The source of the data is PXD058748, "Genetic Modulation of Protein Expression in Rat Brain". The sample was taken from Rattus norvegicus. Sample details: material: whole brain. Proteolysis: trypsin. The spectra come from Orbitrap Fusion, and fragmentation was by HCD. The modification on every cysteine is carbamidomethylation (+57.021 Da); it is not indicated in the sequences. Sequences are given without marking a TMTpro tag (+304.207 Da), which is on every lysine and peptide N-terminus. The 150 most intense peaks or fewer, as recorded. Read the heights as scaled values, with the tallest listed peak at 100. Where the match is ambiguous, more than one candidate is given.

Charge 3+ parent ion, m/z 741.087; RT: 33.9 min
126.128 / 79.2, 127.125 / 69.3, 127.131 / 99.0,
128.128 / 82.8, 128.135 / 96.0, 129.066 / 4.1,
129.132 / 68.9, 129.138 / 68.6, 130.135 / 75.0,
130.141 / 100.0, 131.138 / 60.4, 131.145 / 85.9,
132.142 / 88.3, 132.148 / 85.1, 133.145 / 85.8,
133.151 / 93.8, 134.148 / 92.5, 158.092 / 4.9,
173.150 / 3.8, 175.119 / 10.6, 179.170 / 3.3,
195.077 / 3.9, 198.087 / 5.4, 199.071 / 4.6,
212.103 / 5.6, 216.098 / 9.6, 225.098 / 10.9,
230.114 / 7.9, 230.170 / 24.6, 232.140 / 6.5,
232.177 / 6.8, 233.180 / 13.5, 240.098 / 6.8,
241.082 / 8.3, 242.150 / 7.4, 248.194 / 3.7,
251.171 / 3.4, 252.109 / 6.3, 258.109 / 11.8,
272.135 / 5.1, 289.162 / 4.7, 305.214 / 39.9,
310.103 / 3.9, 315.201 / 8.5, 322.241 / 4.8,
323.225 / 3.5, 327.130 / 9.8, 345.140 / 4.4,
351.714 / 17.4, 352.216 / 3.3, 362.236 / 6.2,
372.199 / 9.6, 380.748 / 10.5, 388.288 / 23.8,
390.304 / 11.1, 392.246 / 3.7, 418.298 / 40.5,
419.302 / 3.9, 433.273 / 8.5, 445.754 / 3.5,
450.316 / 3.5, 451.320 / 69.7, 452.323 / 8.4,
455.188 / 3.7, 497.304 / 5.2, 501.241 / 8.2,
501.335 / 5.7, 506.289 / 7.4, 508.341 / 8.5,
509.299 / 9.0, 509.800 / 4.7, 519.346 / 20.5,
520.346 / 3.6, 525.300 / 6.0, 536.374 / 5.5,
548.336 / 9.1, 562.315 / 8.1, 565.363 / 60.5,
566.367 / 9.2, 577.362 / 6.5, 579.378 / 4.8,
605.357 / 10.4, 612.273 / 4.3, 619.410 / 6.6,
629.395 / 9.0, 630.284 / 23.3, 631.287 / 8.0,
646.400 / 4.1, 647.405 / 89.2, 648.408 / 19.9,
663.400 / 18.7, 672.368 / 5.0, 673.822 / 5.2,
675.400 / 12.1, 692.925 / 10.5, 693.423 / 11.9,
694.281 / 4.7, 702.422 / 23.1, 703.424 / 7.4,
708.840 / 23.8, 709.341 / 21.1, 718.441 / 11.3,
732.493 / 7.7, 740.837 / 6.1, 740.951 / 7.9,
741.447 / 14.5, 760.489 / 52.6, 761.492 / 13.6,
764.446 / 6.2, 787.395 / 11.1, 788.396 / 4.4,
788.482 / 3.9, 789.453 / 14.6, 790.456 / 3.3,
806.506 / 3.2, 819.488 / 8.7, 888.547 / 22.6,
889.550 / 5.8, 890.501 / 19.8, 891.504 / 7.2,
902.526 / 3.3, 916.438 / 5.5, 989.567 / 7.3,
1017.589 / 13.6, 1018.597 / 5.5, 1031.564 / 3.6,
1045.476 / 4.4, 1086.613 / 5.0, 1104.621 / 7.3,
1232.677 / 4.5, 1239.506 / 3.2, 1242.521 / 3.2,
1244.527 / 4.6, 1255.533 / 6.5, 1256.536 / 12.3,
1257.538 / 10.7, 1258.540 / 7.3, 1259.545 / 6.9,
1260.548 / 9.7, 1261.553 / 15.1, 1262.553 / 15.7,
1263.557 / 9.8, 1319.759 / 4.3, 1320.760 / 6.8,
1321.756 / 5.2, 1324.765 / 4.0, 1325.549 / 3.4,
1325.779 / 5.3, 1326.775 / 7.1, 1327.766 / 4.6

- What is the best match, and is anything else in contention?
  LTQIQESQVTSHNK (99%)

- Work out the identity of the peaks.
  126.128 → reporter ion
127.125 → reporter ion
127.131 → reporter ion
128.128 → reporter ion
128.135 → reporter ion
129.132 → reporter ion
129.138 → reporter ion
130.135 → reporter ion
130.141 → reporter ion
131.138 → reporter ion
131.145 → reporter ion
132.142 → reporter ion
132.148 → reporter ion
133.145 → reporter ion
133.151 → reporter ion
134.148 → reporter ion
198.087 → int. SQ-H2O
212.103 → int. TQ-H2O
216.098 → int. SQ
225.098 → int. SH
230.114 → int. TQ
240.098 → int. QE-H2O
242.150 → int. QI
252.109 → int. HN
258.109 → int. QE
305.214 → whole tag
327.130 → int. QES-H2O
345.140 → int. QES
351.714 → y3++
352.216 → y3++ iso1
390.304 → a1
418.298 → b1
419.302 → b1 iso1
445.754 → y5++
451.320 → y1
452.323 → y1 iso1
501.335 → b2-H2O
519.346 → b2
520.346 → b2 iso1
548.336 → y2-NH3
565.363 → y2
566.367 → y2 iso1
619.410 → a3
629.395 → b3-H2O
647.405 → b3
648.408 → b3 iso1
702.422 → y3
703.424 → y3 iso1
732.493 → a4
760.489 → b4
761.492 → b4 iso1
789.453 → y4
790.456 → y4 iso1
888.547 → b5
889.550 → b5 iso1
890.501 → y5
891.504 → y5 iso1
989.567 → y6
1017.589 → b6
1018.597 → b6 iso1
1086.613 → b7-H2O
1104.621 → b7
1232.677 → b8

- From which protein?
  RNA polymerase-associated protein RTF1 homolog (Rtf1, A0A8I6AGX2), residues 257 to 270.